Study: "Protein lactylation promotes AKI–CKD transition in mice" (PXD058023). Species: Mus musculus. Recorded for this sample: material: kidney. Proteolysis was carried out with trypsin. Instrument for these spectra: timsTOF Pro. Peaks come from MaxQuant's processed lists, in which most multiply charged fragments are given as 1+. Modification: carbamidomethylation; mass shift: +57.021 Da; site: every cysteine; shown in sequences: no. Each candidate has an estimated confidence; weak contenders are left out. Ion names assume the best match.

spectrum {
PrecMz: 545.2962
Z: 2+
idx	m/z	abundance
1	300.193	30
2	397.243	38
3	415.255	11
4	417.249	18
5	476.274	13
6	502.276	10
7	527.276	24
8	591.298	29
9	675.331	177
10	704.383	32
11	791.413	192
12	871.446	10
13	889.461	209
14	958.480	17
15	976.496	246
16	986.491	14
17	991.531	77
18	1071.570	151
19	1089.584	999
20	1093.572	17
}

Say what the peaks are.
y3 at 417.25; y5 at 675.33; y6 at 889.46; y7 at 976.50; b3 at 415.26; y6-H2O at 871.45; y7-H2O at 958.48; b3-H2O at 397.24; b4-NH3 at 527.28; precursor at 1089.58

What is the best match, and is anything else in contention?
LSK[+86.0368]EEIER, 90%

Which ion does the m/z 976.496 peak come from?
The peak at m/z 976.496 is assigned to y7, which represents the last 7 residues (SKEEIER), charge 1+.

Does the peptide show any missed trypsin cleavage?
None present.

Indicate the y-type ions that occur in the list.
y3, y5, y6 and y7.

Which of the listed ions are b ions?
b3.